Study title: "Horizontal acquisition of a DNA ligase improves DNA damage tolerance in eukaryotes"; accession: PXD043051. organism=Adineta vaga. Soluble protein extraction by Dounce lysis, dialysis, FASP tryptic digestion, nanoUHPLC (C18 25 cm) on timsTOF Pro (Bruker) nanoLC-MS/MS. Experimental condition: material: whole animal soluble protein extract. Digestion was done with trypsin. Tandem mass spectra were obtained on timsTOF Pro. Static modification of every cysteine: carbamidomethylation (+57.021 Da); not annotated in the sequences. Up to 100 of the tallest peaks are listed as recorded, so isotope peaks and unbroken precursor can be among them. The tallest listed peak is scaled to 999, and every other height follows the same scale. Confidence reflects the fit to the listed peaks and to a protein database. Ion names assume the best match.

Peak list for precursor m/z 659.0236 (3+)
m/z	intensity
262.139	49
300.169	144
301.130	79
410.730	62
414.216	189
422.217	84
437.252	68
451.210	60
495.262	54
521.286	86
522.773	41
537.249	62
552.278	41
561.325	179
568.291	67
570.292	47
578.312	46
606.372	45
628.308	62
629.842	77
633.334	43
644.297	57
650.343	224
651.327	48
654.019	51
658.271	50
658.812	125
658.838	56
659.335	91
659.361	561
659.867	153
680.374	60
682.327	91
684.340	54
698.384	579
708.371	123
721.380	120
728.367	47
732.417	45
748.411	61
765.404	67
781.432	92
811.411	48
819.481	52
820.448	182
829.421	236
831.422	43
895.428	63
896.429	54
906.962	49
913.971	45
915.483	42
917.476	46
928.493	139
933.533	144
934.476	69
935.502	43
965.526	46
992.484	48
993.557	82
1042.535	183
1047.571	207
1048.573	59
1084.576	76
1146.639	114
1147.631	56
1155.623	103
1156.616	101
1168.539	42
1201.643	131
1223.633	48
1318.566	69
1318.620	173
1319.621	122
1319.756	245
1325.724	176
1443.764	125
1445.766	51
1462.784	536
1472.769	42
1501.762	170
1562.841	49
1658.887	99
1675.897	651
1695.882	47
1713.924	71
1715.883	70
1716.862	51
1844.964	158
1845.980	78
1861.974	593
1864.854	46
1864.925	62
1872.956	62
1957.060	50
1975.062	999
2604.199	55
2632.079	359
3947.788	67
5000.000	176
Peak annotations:
- 262.139: y2
- 561.325: y5
- 698.384: y6
- 829.421: y7
- 928.493: y8
- 1042.535: y9
- 1155.623: y10
- 578.312: y10++
- 1325.724: y12
- 1462.784: y13
- 781.432: y14++
- 521.286: y14+++
- 1675.897: y15
- 1861.974: y16
- 300.169: b2
- 414.216: b3
- 650.343: b5
- 721.380: b6
- 820.448: b7
- 410.730: b7++
- 933.533: b8
- 1047.571: b9
- 1146.639: b10
- 1501.762: b13
- 1713.924: b15
- 680.374: y6-H2O
- 811.411: y7-H2O
- 1445.766: y13-NH3
- 1658.887: y15-NH3
- 1844.964: y16-NH3
- 1975.062: parent
- 301.130: int. WN
- 422.217: int. NVHA
- 437.252: int. HSLV
- 1048.573: b9 M+1
- 1845.980: y16-NH3 M+1
Possible sequences:
1. IWNVHAVLNVMHSLVDK (99%)
Modifications: none
Calculated monoisotopic mass: 1974.0509 Da
Matched intensity: 57%
Bond coverage: 14 of 16
Observed mass: 1974.049 Da